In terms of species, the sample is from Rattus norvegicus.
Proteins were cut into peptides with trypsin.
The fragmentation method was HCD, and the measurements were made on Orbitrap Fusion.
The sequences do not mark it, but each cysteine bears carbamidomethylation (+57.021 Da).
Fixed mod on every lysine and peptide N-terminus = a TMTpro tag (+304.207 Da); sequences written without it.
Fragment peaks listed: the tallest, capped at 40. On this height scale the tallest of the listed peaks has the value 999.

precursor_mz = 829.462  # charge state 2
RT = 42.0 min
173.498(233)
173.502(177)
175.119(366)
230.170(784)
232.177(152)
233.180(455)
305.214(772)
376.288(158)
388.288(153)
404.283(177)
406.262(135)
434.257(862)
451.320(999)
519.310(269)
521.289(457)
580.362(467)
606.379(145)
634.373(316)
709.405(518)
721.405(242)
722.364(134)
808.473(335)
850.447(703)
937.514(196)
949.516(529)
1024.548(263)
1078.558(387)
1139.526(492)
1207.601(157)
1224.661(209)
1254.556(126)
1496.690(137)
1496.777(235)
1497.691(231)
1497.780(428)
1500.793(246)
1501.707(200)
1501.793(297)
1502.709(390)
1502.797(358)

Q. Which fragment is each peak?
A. 451.320 is y_1; 580.362 is y_2; 709.405 is y_3; 808.473 is y_4; 937.514 is y_5; 1024.548 is y_6; 1224.661 is y_8; 434.257 is b_1; 521.289 is b_2; 634.373 is b_3; 721.405 is b_4; 850.447 is b_5; 949.516 is b_6; 1078.558 is b_7; 1207.601 is b_8; 406.262 is a_1; 606.379 is a_3; 305.214 is tag ion

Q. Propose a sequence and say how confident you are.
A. ESLSEVEEK, high

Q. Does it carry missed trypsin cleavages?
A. Missed cleavages: none.

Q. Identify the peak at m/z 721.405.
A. The ion at m/z 721.405 is b_4, corresponding to the first 4 residues (ESLS), charge 1+.